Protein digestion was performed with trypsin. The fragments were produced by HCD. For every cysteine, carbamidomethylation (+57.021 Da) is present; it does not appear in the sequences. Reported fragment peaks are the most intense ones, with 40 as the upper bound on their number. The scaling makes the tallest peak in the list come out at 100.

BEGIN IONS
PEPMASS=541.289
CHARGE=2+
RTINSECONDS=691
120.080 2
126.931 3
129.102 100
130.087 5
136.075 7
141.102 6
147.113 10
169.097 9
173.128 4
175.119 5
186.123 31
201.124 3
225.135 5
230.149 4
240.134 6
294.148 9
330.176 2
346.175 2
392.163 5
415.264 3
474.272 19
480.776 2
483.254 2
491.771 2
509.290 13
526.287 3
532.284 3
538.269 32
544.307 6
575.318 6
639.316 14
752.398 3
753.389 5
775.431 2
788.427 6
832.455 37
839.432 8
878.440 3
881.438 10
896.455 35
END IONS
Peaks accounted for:
m/z 147.11: y1 +K
m/z 294.15: y2 +M[Oxidation]
m/z 538.27: y4 +PF
m/z 639.32: y5 +T
m/z 752.40: y6 +I
m/z 839.43: y7 +S
m/z 896.46: y8 +G
m/z 186.12: b2 +GK
m/z 330.18: b4 +GS
m/z 544.31: b6 +IT
m/z 788.43: b8 +PF
m/z 129.10: y1-18
m/z 130.09: y1-17
m/z 230.15: y2-64
m/z 474.27: y4-64
m/z 575.32: y5-64
m/z 775.43: y7-64
m/z 832.46: y8-64
m/z 878.44: y8-18
m/z 169.10: b2-17
m/z 225.14: b3-18
m/z 509.29: precursor-64(2+)
m/z 532.28: precursor-18(2+)
m/z 173.13: int. SI-28
m/z 201.12: int. SI
m/z 346.18: int. TPF
m/z 392.16: int. PFM[Oxidation]
m/z 120.08: imm F
Proposed sequence: GKGSITPFM[Oxidation]K, probability 0.99
Modifications: oxidation on M9; Theoretical neutral mass: 1080.5638 Da; Bond coverage: 7 of 9; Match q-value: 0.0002; Measured neutral mass: 1080.563 Da; Stretches of unproven order: G1-K2, P7-F8